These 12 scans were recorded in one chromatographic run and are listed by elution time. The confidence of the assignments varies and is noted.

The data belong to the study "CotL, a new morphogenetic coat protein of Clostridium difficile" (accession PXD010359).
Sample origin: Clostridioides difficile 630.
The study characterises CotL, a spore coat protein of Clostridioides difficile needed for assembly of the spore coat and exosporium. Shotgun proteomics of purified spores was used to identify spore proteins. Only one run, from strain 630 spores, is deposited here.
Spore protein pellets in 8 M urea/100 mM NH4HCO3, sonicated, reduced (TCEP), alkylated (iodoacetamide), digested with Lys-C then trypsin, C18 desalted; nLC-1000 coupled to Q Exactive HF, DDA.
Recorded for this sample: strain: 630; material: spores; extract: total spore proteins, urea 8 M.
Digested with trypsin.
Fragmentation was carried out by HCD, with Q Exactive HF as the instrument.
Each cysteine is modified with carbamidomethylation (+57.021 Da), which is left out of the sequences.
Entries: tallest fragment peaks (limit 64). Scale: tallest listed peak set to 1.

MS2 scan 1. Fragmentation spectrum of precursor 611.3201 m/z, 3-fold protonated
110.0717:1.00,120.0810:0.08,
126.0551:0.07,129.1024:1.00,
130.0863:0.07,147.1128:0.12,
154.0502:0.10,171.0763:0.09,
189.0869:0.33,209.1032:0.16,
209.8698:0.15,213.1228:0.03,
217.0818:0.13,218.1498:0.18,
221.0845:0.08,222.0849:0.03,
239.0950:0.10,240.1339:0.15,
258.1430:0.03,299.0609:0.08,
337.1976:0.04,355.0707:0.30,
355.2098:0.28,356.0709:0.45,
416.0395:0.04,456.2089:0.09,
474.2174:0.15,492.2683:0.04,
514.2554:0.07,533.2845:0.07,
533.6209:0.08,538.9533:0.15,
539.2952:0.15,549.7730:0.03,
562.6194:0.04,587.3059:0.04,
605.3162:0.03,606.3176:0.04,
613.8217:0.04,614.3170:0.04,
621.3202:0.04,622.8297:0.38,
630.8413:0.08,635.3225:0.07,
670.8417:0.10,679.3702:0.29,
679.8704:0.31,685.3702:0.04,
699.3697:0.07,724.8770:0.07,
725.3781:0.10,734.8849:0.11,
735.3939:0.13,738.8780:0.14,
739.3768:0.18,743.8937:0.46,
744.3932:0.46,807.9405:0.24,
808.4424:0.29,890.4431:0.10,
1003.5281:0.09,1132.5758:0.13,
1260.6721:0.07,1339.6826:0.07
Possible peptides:
1. SEKELPARAEEVHHAK with an M+1 precursor | 99%
Source protein: Glutamate synthase (aspB1, Q18C58); Precursor neutral mass: 1830.938 Da (M+1 peak)
Assignments:
147.1128 y1
218.1498 y2
355.2098 y3
492.2683 y4
622.8297 y11^2
679.3702 y12^2
743.8937 y13^2
807.9405 y14^2
217.0818 b2
474.2174 b4
587.3059 b5
1339.6826 b12
738.8780 b13^2
129.1024 y1-H2O
130.0863 y1-NH3
337.1976 y3-H2O
613.8217 y11-H2O^2
614.3170 y11-NH3^2
734.8849 y13-H2O^2
456.2089 b4-H2O
189.0869 a2
605.3162 parent-NH3^3
209.1032 int(HA)
240.1339 int(EK-H2O)
258.1430 int(EK)
110.0717 Imm-H
679.8704 y12^2 isotope
739.3768 b13^2 isotope
744.3932 y13^2 isotope
808.4424 y14^2 isotope

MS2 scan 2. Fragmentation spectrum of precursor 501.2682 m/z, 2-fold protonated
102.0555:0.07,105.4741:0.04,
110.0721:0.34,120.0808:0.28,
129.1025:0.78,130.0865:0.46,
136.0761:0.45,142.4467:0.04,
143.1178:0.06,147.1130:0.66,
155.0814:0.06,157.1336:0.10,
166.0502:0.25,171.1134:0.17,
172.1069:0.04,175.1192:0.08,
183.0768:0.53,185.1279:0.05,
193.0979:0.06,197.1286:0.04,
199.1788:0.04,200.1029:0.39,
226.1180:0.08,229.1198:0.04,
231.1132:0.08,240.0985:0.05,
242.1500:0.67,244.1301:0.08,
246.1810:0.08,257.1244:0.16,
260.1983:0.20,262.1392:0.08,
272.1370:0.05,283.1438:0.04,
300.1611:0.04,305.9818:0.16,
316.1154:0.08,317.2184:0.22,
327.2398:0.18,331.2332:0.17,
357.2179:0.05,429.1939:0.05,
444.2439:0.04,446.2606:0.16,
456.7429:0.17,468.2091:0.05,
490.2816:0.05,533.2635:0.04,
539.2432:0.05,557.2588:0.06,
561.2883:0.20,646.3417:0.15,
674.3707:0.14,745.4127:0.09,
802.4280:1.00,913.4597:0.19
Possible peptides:
1. AQGALDEAVK | 99%
Error: +2.9 ppm; Source protein: Acyl-CoA dehydrogenase, short-chain specific (acdB, Q188I5); Precursor neutral mass: 1000.522 Da; Cleavage: one end was not made by the enzyme
Assignments:
147.1130 y1
246.1810 y2
317.2184 y3
446.2606 y4
561.2883 y5
674.3707 y6
745.4127 y7
802.4280 y8
200.1029 b2
257.1244 b3
129.1025 y1-H2O
130.0865 y1-NH3
913.4597 y9-NH3
456.7429 y9-H2O^2
183.0768 b2-NH3
240.0985 b3-NH3
539.2432 b6-NH3
172.1069 a2
143.1178 int(AV-CO)
157.1336 int(AL-CO)
171.1134 int(AV)
185.1279 int(AL)
229.1198 int(LD)
242.1500 int(GAL)
316.1154 int(DEA)
102.0555 Imm-E

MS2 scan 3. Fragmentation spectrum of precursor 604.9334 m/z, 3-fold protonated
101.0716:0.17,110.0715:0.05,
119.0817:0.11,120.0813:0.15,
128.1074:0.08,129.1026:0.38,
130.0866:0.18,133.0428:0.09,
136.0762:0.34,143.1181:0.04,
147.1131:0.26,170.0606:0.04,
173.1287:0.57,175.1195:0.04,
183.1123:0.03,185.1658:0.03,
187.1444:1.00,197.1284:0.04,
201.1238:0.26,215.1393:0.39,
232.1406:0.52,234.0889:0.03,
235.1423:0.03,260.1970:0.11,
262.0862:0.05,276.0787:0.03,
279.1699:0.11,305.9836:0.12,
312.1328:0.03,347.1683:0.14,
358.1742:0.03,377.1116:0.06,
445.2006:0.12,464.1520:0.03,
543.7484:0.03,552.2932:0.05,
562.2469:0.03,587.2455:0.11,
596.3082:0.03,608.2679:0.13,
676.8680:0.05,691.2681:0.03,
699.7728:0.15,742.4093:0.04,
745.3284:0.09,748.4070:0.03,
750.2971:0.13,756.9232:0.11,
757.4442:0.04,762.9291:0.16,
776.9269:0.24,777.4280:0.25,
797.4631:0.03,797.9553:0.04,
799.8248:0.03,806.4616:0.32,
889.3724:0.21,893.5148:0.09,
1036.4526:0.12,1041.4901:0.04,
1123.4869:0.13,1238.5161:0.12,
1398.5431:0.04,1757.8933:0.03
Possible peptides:
1. TLVTCDSFGSHYSND(-18.01)K | 85%
Error: -0.1 ppm; Source protein: Oxidoreductase (CD630_16230, Q186H7); Precursor neutral mass: 1811.778 Da
Assignments:
147.1131 y1
358.1742 y3
445.2006 y4
608.2679 y5
745.3284 y6
889.3724 y8
1036.4526 y9
1123.4869 y10
562.2469 y10^2
1238.5161 y11
1398.5431 y12
699.7728 y12^2
750.2971 y13^2
799.8248 y14^2
215.1393 b2
129.1026 y1-H2O
130.0866 y1-NH3
691.2681 y12-NH3^2
197.1284 b2-H2O
187.1444 a2
173.1287 int(VT-CO)
183.1123 int(VT-H2O)
201.1238 int(VT)
234.0889 int(TC-CO)
262.0862 int(TC)
377.1116 int(TCD)
110.0715 Imm-H
120.0813 Imm-F
133.0428 Imm-C(cam)
136.0762 Imm-Y

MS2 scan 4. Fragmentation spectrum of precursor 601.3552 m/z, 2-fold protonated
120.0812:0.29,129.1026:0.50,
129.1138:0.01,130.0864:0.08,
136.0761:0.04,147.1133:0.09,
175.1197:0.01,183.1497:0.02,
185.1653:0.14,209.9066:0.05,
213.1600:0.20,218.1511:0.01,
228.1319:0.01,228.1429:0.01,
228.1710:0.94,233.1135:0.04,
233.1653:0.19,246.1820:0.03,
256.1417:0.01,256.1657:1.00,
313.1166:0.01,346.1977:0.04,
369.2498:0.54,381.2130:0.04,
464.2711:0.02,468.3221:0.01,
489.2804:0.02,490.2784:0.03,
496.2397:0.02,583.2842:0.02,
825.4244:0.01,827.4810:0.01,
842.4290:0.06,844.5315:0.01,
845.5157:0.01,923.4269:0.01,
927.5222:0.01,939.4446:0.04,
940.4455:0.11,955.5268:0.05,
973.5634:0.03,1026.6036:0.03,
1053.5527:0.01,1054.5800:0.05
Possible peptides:
1. AGVETIRDIVK with an M+1 precursor | 65%
Precursor neutral mass: 1200.696 Da (M+1 peak)
Assignments:
147.1133 y1
246.1820 y2
844.5315 y7
973.5634 y8
228.1319 b3
842.4290 b8
955.5268 b9
1054.5800 b10
129.1026 y1-H2O
130.0864 y1-NH3
228.1710 y2-H2O
825.4244 b8-NH3
927.5222 a9
129.1138 Imm-R

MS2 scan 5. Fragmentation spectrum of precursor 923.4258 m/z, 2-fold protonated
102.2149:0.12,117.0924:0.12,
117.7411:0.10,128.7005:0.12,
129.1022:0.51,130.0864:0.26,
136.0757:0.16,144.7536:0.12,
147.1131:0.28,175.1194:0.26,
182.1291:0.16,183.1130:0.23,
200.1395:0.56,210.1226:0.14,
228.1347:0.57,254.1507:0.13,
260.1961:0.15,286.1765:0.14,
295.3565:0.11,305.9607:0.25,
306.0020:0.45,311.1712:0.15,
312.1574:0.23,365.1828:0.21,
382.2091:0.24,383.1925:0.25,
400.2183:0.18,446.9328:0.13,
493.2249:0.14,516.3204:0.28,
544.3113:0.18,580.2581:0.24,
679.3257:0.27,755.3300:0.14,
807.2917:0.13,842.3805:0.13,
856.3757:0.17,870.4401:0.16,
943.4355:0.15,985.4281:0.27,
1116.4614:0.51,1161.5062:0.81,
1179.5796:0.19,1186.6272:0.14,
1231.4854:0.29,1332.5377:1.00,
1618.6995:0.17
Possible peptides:
1. QVTAITDMETYTNSDR with an M+1 precursor | 99%
Source protein: serine-type D-Ala-D-Ala carboxypeptidase (CD630_21410, Q185T0); Precursor neutral mass: 1844.837 Da (M+1 peak)
Assignments:
175.1194 y1
755.3300 y6
856.3757 y7
985.4281 y8
1116.4614 y9
1231.4854 y10
1332.5377 y11
228.1347 b2
400.2183 b4
210.1226 b2-H2O
311.1712 b3-H2O
312.1574 b3-NH3
382.2091 b4-H2O
383.1925 b4-NH3
200.1395 a2
286.1765 int(TAI)
136.0757 Imm-Y

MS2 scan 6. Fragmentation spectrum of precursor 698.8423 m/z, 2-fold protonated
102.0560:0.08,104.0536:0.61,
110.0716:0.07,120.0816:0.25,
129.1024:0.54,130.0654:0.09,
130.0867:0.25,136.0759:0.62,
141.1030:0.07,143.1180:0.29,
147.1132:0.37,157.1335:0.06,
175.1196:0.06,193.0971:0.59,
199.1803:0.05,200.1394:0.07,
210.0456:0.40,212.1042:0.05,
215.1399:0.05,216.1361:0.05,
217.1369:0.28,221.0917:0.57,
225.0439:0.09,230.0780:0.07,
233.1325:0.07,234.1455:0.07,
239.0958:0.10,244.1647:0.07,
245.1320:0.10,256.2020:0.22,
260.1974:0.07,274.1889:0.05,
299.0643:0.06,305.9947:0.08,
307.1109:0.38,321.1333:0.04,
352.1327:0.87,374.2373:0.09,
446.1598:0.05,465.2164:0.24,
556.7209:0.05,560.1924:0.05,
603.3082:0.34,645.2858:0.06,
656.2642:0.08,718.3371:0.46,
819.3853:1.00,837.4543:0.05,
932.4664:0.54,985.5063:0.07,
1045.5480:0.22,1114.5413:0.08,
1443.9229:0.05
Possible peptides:
1. GYMLITN(+0.98)NDNIK | 95%
Error: -0.3 ppm; Source protein: ABC-type transport system,alkanesulfonates-family extracellular solute-binding protein (ssuA, Q18C04); Precursor neutral mass: 1395.670 Da
Assignments:
147.1132 y1
260.1974 y2
374.2373 y3
603.3082 y5
718.3371 y6
819.3853 y7
932.4664 y8
1045.5480 y9
221.0917 b2
352.1327 b3
465.2164 b4
129.1024 y1-H2O
130.0867 y1-NH3
193.0971 a2
215.1399 int(IT)
217.1369 int(ML-CO)
230.0780 int(N(+0.98)N)
245.1320 int(ML)
104.0536 Imm-M
136.0759 Imm-Y

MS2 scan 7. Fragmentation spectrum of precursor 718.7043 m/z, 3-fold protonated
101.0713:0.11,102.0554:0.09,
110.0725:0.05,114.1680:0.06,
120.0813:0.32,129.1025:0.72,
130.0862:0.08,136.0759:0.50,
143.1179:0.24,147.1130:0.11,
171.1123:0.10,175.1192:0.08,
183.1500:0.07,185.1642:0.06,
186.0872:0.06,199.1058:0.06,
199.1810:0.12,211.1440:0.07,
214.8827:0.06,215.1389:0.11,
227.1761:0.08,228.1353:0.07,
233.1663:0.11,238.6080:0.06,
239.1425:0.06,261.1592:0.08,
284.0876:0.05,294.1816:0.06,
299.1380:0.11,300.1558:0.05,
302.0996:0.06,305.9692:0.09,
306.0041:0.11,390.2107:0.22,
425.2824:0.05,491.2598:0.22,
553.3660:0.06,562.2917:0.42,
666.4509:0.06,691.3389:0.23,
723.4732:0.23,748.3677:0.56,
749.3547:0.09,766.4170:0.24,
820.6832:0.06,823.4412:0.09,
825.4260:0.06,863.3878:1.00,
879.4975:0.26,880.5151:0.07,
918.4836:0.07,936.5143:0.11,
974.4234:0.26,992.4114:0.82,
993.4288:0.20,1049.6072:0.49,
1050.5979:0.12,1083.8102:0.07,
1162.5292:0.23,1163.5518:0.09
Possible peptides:
1. YYKPTILLGIEN(+0.98)GEATGSAR | 99%
Error: -4.3 ppm; Source protein: Single-stranded-DNA-specific exonuclease RecJ (recJ, Q183I1); Precursor neutral mass: 2153.091 Da
Assignments:
175.1192 y1
390.2107 y4
491.2598 y5
562.2917 y6
691.3389 y7
748.3677 y8
863.3878 y9
1162.5292 y12
766.4170 b6
879.4975 b7
1049.6072 b9
974.4234 y10-H2O
823.4412 b15-H2O^2
299.1380 a2
143.1179 int(LG-CO)
171.1123 int(LG)
199.1810 int(IL-CO)
215.1389 int(TI)
227.1761 int(IL)
284.0876 int(EN(+0.98)G-H2O)
300.1558 int(GIE)
302.0996 int(EN(+0.98)G)
102.0554 Imm-E
136.0759 Imm-Y

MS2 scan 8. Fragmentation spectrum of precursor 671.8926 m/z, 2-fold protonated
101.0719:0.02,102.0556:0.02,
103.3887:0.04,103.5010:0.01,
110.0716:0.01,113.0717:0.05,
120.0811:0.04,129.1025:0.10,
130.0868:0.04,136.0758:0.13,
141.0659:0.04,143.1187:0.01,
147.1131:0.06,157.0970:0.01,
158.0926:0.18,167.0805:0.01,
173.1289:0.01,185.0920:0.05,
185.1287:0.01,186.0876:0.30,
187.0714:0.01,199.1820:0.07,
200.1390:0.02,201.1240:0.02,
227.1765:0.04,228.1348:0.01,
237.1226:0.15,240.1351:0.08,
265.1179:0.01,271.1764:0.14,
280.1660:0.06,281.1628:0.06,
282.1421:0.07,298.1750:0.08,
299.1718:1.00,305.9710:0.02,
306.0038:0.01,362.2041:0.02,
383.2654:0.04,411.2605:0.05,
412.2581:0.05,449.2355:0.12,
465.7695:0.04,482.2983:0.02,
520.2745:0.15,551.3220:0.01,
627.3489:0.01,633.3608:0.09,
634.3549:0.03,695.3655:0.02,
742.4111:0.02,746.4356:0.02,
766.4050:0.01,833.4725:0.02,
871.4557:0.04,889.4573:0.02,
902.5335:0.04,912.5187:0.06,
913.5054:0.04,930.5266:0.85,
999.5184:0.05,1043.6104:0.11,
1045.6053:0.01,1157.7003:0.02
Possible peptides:
1. NALIPSIIASGSAK with an M+1 precursor | 99%
Source protein: Peptidase, M16 family (CD630_26610, Q182Z5); Precursor neutral mass: 1341.771 Da (M+1 peak)
Assignments:
147.1131 y1
362.2041 y4
449.2355 y5
520.2745 y6
633.3608 y7
746.4356 y8
833.4725 y9
930.5266 y10
465.7695 y10^2
1043.6104 y11
186.0876 b2
299.1718 b3
412.2581 b4
129.1025 y1-H2O
130.0868 y1-NH3
200.1390 y2-H2O
201.1240 y2-NH3
912.5187 y10-H2O
913.5054 y10-NH3
281.1628 b3-H2O
282.1421 b3-NH3
158.0926 a2
271.1764 a3
157.0970 int(PS-CO)
167.0805 int(PS-H2O)
185.0920 int(PS)
185.1287 int(AL)
199.1820 int(LI-CO)
227.1765 int(LI)
280.1660 int(IPS-H2O)
298.1750 int(IPS)
411.2605 int(LIPS)
482.2983 int(PSIIA)

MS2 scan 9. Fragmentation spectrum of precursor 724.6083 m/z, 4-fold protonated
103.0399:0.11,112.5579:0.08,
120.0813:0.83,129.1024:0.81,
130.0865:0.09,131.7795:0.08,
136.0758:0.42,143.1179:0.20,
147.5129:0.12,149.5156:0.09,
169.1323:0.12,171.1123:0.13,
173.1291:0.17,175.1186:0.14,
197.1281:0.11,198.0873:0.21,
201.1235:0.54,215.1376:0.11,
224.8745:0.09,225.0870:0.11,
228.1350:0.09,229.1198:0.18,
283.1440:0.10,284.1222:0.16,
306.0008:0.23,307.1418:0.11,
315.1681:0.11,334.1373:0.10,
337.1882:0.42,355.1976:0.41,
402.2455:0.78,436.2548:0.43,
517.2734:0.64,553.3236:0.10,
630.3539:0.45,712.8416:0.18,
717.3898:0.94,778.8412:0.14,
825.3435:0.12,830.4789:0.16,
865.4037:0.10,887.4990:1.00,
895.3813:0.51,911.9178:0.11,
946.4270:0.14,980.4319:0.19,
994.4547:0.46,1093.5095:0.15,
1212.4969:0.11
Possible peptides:
1. FKDDVTGKDGVFDPGENSVGLSIDGIGR with an M+1 precursor | 65%
2. FKDDVTGKDGVFDPGEN(+0.98)SVGLSIDGIGR | 20%
Source protein: phosphoribosylaminoimidazolesuccinocarboxamide synthase (CD630_04890, Q188T0); Precursor neutral mass: 2894.404 Da (M+1 peak)
Assignments, assuming the first:
175.1186 y1
402.2455 y4
517.2734 y5
630.3539 y6
717.3898 y7
830.4789 y8
887.4990 y9
712.8416 b13^2
946.4270 b18-NH3^2
228.1350 int(GIG)
284.1222 int(PGE)
120.0813 Imm-F

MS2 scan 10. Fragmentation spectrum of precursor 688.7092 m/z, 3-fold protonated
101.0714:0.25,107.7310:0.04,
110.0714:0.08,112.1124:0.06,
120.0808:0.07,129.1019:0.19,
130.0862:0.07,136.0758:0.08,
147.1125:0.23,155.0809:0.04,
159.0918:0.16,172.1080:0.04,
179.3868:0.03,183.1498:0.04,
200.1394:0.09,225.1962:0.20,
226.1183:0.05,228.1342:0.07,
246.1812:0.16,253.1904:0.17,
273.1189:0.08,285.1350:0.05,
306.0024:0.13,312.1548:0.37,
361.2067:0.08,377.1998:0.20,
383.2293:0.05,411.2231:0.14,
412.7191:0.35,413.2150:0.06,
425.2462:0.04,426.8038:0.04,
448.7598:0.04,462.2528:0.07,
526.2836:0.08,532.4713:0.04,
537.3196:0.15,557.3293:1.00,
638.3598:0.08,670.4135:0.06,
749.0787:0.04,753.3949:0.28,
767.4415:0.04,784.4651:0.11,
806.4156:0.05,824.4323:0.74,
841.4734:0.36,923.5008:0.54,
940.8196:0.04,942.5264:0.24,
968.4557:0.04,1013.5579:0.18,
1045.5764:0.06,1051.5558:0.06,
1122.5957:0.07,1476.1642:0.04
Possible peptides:
1. (+26.02)-ILFHTDAVQATGNIPVDVK | 85%
Error: +0.3 ppm; Source protein: Cysteine desulfurase IscS (iscS2, Q18BE4); Precursor neutral mass: 2063.106 Da
Assignments:
147.1125 y1
246.1812 y2
361.2067 y3
557.3293 y5
670.4135 y6
784.4651 y7
841.4734 y8
942.5264 y9
1013.5579 y10
253.1904 b2
537.3196 b4
638.3598 b5
753.3949 b6
377.1998 b6^2
824.4323 b7
412.7191 b7^2
923.5008 b8
462.2528 b8^2
1051.5558 b9
526.2836 b9^2
1122.5957 b10
129.1019 y1-H2O
130.0862 y1-NH3
767.4415 y7-NH3
806.4156 b7-H2O
112.1124 a1
225.1962 a2
200.1394 int(VQ-CO)
228.1342 int(VQ)
273.1189 int(TGN)
285.1350 int(FH)
312.1548 int(PVD)
411.2231 int(PVDV)
101.0714 Imm-Q
110.0714 Imm-H
120.0808 Imm-F

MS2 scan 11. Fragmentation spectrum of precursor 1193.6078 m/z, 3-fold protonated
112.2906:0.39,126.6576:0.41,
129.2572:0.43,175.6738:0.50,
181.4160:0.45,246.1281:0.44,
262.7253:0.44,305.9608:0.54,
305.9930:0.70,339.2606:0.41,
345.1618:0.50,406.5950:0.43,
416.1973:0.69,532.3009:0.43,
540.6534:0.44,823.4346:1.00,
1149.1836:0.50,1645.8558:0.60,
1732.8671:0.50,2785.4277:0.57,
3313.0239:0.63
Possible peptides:
1. CLAAILENYQQADGSVVVPEELRPYMGVDVIK with an M+2 precursor | 55%
Precursor neutral mass: 3577.802 Da (M+2 peak)
Assignments:
1645.8558 y14
823.4346 y14^2
345.1618 b3
416.1973 b4
246.1281 a2

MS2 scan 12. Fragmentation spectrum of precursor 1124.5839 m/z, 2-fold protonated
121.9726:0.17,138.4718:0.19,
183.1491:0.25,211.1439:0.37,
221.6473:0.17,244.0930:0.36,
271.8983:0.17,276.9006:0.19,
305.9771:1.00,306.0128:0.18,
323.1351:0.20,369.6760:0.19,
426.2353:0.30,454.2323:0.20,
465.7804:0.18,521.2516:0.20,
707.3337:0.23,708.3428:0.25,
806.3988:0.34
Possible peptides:
1. ENPLINFNSLSLVVWSGETK with an M+1 precursor | 70%
2. ENPLIN(+0.98)FNSLSLVVWSGETK | 10%
3. ENPLINFN(+0.98)SLSLVVWSGETK | 10%
Source protein: ATLF-like domain-containing protein (CD630_15970, Q186F3); Precursor neutral mass: 2247.153 Da (M+1 peak)
Assignments, assuming the first:
521.2516 y5
707.3337 y6
806.3988 y7
244.0930 b2
454.2323 b4
323.1351 b3-H2O
426.2353 a4
708.3428 y6 isotope